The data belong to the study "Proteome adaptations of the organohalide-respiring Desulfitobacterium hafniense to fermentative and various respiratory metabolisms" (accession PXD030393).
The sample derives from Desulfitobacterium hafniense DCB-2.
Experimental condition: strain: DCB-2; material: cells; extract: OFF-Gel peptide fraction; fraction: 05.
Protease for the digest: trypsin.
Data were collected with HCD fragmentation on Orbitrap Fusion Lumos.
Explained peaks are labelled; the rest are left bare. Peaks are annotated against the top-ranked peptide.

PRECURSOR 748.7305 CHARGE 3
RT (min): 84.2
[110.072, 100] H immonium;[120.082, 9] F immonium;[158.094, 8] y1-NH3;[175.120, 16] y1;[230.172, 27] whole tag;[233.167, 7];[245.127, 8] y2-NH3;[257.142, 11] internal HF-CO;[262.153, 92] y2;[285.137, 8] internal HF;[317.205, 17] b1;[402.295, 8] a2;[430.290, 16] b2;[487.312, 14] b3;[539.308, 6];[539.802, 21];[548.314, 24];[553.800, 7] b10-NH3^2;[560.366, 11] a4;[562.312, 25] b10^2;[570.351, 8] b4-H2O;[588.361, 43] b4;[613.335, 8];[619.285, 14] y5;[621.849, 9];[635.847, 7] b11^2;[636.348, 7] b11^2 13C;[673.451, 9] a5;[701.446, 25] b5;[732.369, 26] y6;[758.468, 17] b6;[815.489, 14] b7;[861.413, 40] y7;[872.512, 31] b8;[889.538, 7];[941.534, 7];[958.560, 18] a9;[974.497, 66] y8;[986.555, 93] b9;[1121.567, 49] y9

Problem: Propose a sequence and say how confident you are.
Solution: (tmt)-SIGTLGGGNHFIEINQDSR
Match confidence: 0.99